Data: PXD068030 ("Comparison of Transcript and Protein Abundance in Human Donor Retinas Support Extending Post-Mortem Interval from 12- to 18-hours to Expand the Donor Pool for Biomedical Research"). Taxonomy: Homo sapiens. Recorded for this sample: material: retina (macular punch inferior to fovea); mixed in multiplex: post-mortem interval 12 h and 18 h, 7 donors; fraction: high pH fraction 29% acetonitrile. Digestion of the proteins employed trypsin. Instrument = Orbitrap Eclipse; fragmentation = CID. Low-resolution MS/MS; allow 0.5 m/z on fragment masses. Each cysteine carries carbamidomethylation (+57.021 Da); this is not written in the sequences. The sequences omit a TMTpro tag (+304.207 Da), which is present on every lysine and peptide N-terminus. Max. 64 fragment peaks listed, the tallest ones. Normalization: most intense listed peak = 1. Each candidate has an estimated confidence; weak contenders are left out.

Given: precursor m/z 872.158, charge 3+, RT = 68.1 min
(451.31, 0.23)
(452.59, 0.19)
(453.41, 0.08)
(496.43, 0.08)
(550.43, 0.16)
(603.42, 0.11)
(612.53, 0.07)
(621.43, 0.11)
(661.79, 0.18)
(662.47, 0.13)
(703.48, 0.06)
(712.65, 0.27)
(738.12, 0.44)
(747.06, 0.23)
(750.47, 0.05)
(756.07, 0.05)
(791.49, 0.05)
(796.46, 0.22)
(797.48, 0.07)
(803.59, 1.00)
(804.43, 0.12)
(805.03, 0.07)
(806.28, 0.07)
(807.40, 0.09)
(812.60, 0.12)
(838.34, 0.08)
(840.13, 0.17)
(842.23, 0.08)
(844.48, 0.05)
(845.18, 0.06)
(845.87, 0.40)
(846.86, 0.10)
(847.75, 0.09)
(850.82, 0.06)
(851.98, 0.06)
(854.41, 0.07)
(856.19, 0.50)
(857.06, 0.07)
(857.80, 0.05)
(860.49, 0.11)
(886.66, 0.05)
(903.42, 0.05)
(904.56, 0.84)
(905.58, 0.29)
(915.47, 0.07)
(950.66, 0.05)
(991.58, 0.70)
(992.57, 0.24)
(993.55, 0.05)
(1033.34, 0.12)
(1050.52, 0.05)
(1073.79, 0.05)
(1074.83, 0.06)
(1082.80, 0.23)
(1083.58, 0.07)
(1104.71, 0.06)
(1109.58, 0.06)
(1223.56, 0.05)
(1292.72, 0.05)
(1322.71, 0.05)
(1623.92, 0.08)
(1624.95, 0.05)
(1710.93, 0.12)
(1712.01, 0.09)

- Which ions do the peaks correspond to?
  y1	451.31
y2	550.43
y3	621.43
y4	750.47
y5	807.40
y6	904.56
y7	991.58
y7++	496.43
y8	1104.71
y10	1292.72
b4	796.46
b6	950.66
b9	1223.56
b10	1322.71
b10++	661.79
b11++	712.65
b12++	756.07
b13	1623.92
b13++	812.60
b14	1710.93
b14++	856.19
b18++	1033.34
b19++	1082.80
y3-H2O	603.42
b11-H2O++	703.48
b12-H2O++	747.06
b13-H2O++	803.59
b4 iso1	797.48
y6 iso1	905.58
y7 iso1	992.57
b13 iso1	1624.95
b14 iso1	1712.01

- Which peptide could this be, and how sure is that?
  YISQPGSSVVTSLSPGEAVK
Probability correct: 0.99

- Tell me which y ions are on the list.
  y1, y2, y3, y4, y5, y6, y7, y8 and y10.

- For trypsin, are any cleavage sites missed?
  Zero missed sites.

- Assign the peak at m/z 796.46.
  The signal at m/z 796.46 corresponds to b4, namely the first 4 residues (YISQ), charge 1+.

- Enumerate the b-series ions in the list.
  b4, b6, b9, b10, b11, b12, b13, b14, b18 and b19.